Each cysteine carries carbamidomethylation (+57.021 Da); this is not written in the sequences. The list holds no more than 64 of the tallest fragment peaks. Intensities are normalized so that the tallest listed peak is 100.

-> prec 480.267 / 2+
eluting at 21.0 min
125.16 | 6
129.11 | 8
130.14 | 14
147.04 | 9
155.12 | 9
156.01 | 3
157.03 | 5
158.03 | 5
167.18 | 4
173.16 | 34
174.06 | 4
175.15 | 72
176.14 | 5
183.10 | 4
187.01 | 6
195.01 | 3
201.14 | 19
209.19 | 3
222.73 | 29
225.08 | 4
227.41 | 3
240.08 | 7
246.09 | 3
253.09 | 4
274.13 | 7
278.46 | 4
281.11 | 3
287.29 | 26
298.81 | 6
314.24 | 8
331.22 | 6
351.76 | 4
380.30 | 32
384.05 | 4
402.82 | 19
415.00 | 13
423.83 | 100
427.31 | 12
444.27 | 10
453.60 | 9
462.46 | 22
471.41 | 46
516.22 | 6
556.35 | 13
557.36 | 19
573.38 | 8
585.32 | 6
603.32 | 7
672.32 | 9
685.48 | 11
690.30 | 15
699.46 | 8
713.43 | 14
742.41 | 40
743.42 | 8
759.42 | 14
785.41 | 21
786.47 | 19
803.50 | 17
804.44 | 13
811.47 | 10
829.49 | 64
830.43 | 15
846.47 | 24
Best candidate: LSGEEIRR
Certainty: confident, 99%
Formula: C39H70N14O14
Calculated mass: 958.5196 Da
From protein: Adenosine kinase (MSMEG_4270, A0R059)
Protein positions: 177-184
Fragment assignments: 423.83 (y7^2); 175.15 (y1); 471.41 (p-18^2); 742.41 (y6-17); 173.16 (a2); 380.30 (y6^2); 287.29 (y4^2); 846.47 (y7); 785.41 (b7); 201.14 (b2); 759.42 (y6); 556.35 (y4-17); 427.31 (y3-17); 444.27 (y3); 743.42 (y6-17 iso1); 314.24 (y2-17); 573.38 (y4); 240.08 (b3-18); 331.22 (y2); 516.22 (b5); 158.03 (y1-17); 157.03 (y1-18); 351.76 (y5^2); 183.10 (b2-18)

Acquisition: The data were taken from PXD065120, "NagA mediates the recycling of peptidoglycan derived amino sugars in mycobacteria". This one is from Mycolicibacterium smegmatis. The sample: material: whole cells; medium: Middlebrook 7H9; time: mid-exponential phase (OD600 0.8); genotype: nagA deletion mutant. Protein digestion was performed with trypsin. Recorded on Orbitrap Fusion. Fragment masses are of low resolution, good to about 0.5 m/z.